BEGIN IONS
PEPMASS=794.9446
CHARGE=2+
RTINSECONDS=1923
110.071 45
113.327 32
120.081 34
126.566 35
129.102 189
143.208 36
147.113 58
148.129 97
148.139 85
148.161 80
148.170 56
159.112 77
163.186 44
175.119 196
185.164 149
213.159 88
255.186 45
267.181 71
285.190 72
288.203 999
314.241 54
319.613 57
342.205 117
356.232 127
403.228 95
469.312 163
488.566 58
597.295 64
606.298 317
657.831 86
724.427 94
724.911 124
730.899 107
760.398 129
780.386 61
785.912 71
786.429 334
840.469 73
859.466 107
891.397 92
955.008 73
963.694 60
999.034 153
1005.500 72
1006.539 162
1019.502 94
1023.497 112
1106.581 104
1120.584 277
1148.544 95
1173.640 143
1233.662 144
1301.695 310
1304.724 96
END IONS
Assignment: KGVAINFVKNDDIR - 0.99
Calculated monoisotopic mass: 1587.8733 Da
Share of listed intensity explained: 50%
Cleavages seen: 10 of 13
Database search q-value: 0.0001
Protein's organism: Homo sapiens
Precursor neutral mass: 1587.875 Da
Identified fragments: 120.081 imm F | 175.119 y1 | 267.181 b3-H2O | 285.190 b3 | 288.203 y2 | 356.232 b4 | 403.228 y3 | 469.312 b5 | 730.899 y13++ | 760.398 y6 | 786.429 precursor-NH3++ | 859.466 y7 | 1006.539 y8 | 1120.584 y9 | 1233.662 y10 | 1301.695 b12

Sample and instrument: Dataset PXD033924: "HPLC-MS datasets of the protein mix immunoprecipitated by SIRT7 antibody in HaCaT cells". The sample under study is from Homo sapiens. SIRT7 (or control IgG) co-immunoprecipitation with crosslinked protein A/G magnetic beads; SDS-PAGE, Coomassie staining, in-gel trypsin digestion, ZipTip C18 cleanup; Orbitrap Fusion LC-MS/MS, Proteome Discoverer search. Sample conditions: strain: HaCaT; material: keratinocyte cell lysate; medium: DMEM with 10% fetal bovine serum. Proteins were cut into peptides with trypsin. Spectra were acquired by HCD fragmentation; the instrument was Orbitrap Fusion.